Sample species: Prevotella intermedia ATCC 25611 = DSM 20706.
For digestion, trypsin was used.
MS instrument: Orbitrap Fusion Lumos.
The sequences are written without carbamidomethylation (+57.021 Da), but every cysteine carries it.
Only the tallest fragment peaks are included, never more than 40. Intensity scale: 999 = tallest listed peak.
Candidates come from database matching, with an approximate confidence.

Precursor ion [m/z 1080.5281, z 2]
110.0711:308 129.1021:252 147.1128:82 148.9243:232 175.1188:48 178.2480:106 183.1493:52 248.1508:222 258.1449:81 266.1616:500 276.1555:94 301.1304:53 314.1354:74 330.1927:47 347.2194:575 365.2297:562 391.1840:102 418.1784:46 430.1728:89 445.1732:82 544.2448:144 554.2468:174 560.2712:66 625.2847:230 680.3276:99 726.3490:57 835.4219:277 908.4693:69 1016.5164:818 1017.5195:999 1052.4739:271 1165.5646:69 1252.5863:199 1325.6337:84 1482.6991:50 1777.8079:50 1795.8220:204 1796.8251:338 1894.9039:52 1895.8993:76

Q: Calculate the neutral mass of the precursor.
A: Taking the proton mass 1.00728 off the m/z and then multiplying by 2 gives 2159.042 Da.

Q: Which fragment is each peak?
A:
m/z 147.1128: y1
m/z 276.1555: y2
m/z 391.1840: y3
m/z 554.2468: y4
m/z 625.2847: y5
m/z 835.4219: y7
m/z 1052.4739: y9
m/z 1165.5646: y10
m/z 1252.5863: y11
m/z 1482.6991: y13
m/z 1795.8220: y16
m/z 1894.9039: y17
m/z 266.1616: b2
m/z 365.2297: b3
m/z 908.4693: b8
m/z 1325.6337: b12
m/z 129.1021: y1-H2O
m/z 258.1449: y2-H2O
m/z 1777.8079: y16-H2O
m/z 248.1508: b2-H2O
m/z 347.2194: b3-H2O
m/z 314.1354: int PTD
m/z 418.1784: int SIGC
m/z 445.1732: int PTDM
m/z 544.2448: int PTDMV
m/z 560.2712: int PIAYD
m/z 110.0711: imm(H)
m/z 1796.8251: y16 13C
m/z 1895.8993: y17 13C

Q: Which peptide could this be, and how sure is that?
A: HKVPTDMVSIGCPIAYDEK (confident, 99%)